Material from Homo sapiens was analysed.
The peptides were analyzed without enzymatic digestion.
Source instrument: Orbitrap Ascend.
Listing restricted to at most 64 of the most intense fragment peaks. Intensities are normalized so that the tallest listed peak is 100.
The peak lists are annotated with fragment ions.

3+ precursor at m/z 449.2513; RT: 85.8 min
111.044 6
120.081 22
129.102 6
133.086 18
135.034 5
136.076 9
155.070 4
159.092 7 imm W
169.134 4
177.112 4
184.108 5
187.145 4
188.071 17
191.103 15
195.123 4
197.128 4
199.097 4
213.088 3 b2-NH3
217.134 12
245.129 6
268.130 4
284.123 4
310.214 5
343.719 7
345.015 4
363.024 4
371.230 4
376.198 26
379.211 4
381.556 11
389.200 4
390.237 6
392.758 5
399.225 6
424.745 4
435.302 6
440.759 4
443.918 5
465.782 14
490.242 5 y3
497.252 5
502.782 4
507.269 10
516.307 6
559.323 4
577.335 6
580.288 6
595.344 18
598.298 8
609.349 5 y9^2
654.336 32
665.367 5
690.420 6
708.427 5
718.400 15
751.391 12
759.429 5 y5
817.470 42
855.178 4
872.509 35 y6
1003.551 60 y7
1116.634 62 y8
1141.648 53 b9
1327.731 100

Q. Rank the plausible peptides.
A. QTLMLIRERW
How sure: firm, 99%

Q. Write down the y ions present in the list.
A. y3, y5, y6, y7, y8 and y9.

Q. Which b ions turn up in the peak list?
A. b9.

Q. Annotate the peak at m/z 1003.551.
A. m/z: 1003.551 | Ion: y7 | Description: the last 7 residues (MLIRERW), charge 1+